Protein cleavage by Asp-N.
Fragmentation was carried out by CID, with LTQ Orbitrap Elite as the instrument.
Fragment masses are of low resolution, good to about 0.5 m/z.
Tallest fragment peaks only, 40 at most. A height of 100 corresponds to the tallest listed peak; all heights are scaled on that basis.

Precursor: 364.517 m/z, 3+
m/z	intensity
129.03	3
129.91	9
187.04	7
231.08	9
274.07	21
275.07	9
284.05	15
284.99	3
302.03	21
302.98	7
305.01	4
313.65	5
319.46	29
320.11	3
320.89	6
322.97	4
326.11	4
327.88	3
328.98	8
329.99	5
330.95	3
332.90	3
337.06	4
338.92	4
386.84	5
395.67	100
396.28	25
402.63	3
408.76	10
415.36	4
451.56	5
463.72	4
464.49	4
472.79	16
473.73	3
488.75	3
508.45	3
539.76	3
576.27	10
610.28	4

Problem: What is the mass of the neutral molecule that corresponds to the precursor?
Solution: Multiplying (m/z − 1.00728) by 3 gives a neutral mass of 1090.529 Da.

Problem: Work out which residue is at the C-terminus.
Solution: The residue is lysine (K).

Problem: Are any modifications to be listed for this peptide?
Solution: None.

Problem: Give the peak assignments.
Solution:
231.08	y4 2+
576.27	y5
395.67	y7 2+
488.75	y8 2+
302.03	b2
284.05	b2-H2O
274.07	a2

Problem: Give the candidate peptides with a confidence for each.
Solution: DWTIDGEKK
Probability correct: 98%